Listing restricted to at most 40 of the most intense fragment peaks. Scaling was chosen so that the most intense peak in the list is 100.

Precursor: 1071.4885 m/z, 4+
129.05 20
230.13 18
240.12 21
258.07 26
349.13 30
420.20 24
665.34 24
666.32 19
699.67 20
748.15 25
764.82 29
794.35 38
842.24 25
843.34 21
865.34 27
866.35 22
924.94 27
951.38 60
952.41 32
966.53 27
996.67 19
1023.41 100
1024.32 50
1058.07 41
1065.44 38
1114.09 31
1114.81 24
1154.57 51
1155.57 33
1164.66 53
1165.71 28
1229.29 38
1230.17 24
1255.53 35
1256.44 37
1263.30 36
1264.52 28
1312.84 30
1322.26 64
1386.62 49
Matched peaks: y3 (349.13) | y4 (420.20) | y7 (665.34) | y8 (794.35) | y9 (865.34) | y10 (966.53) | y11 (1023.41) | y12 (1154.57) | y13 (1255.53) | b17++ (951.38) | b20++ (1114.09) | b21++ (1164.66) | b25++ (1386.62) | y1-H2O (129.05) | b23-H2O++ (1263.30) | b24-H2O++ (1312.84) | y11 M+1 (1024.32) | y12 M+1 (1155.57)
Sequence: AQDTKETNLNTPESRTDPDLTQSVEQETMGTAESSAASDK, probability 90%
Elemental formula: C171H280N50O76S | Mass error: -1.3 ppm | Bond coverage: 13 of 39 | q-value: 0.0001 | Taxon: Xenopus laevis

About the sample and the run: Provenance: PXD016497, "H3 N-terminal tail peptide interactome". The sample comes from Xenopus laevis. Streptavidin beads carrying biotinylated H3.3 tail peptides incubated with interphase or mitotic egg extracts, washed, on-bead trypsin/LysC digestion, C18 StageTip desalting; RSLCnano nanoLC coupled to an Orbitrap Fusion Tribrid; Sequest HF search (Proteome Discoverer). Sample conditions: material: egg extract; extract: biotinylated H3.3 N-terminal tail peptide pull-down, streptavidin beads. Digest: trypsin. Fragmentation type: HCD. Low-resolution MS/MS; allow 0.5 m/z on fragment masses.